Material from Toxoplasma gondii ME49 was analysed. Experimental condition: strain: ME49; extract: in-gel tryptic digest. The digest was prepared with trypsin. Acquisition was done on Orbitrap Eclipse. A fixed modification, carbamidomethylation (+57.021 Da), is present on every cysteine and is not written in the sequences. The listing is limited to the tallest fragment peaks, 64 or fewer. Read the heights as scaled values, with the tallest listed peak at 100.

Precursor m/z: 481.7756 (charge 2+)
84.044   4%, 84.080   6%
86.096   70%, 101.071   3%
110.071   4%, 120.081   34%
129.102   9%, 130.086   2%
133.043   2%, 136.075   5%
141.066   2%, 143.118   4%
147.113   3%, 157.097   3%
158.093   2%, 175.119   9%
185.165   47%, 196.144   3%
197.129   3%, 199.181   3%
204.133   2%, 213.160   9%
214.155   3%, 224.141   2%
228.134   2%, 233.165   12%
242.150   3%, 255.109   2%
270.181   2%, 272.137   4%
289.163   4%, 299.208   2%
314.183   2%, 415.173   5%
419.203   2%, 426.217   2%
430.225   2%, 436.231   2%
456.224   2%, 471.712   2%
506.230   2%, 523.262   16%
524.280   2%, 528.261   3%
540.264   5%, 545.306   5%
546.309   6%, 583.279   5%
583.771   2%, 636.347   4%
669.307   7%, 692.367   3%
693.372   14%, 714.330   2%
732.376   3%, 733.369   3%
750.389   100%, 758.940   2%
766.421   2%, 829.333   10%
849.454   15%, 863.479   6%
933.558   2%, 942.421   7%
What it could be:
1) LVGGISFNR [99%]
Calculated mass: 961.5345 Da; Error: +2.2 ppm; Matched intensity: 69%; Bond coverage: 8 of 8; Protein: AP2 domain transcription factor AP2VIII-2 (AP2VIII2, S8GJZ9); Neutral mass: 961.537 Da; Order taken from the database: none
Annotation: Imm-L/I at 86.096, Imm-F at 120.081, int VG-CO at 129.102, int VG at 157.097, y1-NH3 at 158.093, y1 at 175.119, a2 at 185.165, b2 at 213.160, int GGI at 228.134, b3 at 270.181, y2-NH3 at 272.137, y2 at 289.163, y3-NH3 at 419.203, y3 at 436.231, y4 at 523.262, y5 at 636.347, y6 at 693.372, y7-H2O at 732.376, y7-NH3 at 733.369, y7 at 750.389, y8 at 849.454